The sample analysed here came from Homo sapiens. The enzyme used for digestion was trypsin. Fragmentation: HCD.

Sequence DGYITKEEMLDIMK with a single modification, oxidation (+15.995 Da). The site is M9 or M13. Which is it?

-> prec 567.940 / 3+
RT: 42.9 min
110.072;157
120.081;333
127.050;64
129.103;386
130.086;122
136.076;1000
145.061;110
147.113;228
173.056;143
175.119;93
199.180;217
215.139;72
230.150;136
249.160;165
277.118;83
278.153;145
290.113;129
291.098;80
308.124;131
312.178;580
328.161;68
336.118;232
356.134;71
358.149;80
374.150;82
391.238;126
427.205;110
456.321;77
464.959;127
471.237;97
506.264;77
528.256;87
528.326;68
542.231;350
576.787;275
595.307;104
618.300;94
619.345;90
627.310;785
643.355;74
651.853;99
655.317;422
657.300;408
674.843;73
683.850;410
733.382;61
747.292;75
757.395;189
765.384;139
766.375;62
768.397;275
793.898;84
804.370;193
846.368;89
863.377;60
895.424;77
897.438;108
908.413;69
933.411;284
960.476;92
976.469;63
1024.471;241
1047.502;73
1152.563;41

The site turns out to be M9: DGYITKEEM[Oxidation]LDIMK. y2 at 278.153, y3 at 391.238 and b9(2+) at 542.231 can be explained by M9 but not by M13.

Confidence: secure
Assigned peaks: {"immonium Y": 136.08, "y10(2+)": 627.31, "y11(2+)": 683.85, "y1-H2O": 129.10, "b9(2+)": 542.23, "y9(2+)": 576.79, "y8": 1024.47, "b3": 336.12, "y1": 147.11, "y2": 278.15, "b2": 173.06, "y12(2+)": 765.38, "int. TK": 230.15, "a3": 308.12, "y3": 391.24, "y1-NH3": 130.09, "a2": 145.06, "y10-CH4SO(2+)": 595.31, "y11-CH4SO(2+)": 651.85, "y10-H2O(2+)": 618.30, "y8-CH4SO": 960.48, "y5": 619.35, "y13(2+)": 793.90, "y4": 506.26, "y7": 895.42, "y11-H2O(2+)": 674.84, "int. IT": 215.14, "y6": 766.38, "y12-CH4SO(2+)": 733.38, "y9": 1152.56}